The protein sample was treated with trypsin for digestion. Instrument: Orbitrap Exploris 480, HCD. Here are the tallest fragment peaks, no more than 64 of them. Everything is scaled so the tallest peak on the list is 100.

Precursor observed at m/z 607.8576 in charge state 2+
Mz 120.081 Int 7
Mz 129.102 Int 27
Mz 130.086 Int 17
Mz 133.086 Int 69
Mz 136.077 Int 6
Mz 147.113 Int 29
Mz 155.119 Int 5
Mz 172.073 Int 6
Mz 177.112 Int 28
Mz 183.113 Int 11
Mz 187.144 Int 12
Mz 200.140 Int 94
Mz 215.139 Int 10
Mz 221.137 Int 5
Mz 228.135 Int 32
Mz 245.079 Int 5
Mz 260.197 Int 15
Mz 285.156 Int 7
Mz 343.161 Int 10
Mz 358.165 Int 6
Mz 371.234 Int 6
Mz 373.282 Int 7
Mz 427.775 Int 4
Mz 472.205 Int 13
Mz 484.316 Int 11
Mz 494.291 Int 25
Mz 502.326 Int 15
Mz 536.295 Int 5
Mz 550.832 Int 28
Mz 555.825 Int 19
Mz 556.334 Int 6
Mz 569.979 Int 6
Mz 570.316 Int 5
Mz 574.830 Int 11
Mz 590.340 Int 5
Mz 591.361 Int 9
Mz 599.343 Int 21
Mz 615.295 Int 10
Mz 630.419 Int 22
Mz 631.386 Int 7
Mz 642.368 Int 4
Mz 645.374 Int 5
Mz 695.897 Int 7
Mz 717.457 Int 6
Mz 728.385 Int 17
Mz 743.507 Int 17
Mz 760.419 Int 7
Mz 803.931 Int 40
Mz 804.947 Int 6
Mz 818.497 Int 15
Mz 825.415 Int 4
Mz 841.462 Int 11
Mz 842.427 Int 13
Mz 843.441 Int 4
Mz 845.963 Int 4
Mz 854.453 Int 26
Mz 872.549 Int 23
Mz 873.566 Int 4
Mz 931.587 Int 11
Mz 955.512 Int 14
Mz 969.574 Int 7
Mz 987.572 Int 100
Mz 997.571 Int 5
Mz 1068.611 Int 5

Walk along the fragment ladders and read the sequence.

A precursor at m/z 607.8576 with charge 2+ means a neutral mass of 1213.701 Da.

Starting from water plus a proton (19.018), the y series reads from the C-terminus:
y1 147.113: +128.095 = K
y2 260.197: +113.084 = L/I
y3 373.282: +113.085 = L/I
y4 502.326: +129.044 = E
y5 630.419: +128.093 = K
y6 743.507: +113.088 = L/I
y7 872.549: +129.042 = E
y8 987.572: +115.023 = D
Final y -> MH+: 227.14 = a gap (could be A + R, or L/I + N, or Q + V, in either order)

b ladder as read from the N-terminus, with a proton (1.007) as the base:
b2 228.135: +227.128 = a gap (could be A + R, or L/I + N, or Q + V, in either order)
b3 343.161: +115.026 = D
b4 472.205: +129.044 = E
b 842.427: +370.222 = an unread stretch
b 955.512: +113.085 = L/I
Spacing between the final b ion and MH+ minus water: 241.19 = a gap (could be K + L/I, in either order)

Together the steps give [227.128 Da]DELKELLK, with each open stretch written as its mass. I and L are not distinguished.

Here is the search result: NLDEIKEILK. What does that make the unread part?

227.128: NL, 227.127 by calculation
Peptide mass: 1213.692 Da (calculated).

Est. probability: 0.99
Annotation: 987.572 (y8) | 200.140 (a2) | 228.135 (b2) | 147.113 (y1) | 550.832 (y9^2) | 129.102 (y1-H2O) | 494.291 (y8^2) | 872.549 (y7) | 630.419 (y5) | 599.343 (precursor-NH3^2) | 743.507 (y6) | 130.086 (y1-NH3) | 502.326 (y4) | 260.197 (y2) | 955.512 (b8) | 472.205 (b4) | 842.427 (b7) | 484.316 (y4-H2O) | 343.161 (b3) | 373.282 (y3) | 358.165 (int(LDE)) | 245.079 (int(DE)) | 427.775 (y7-H2O^2)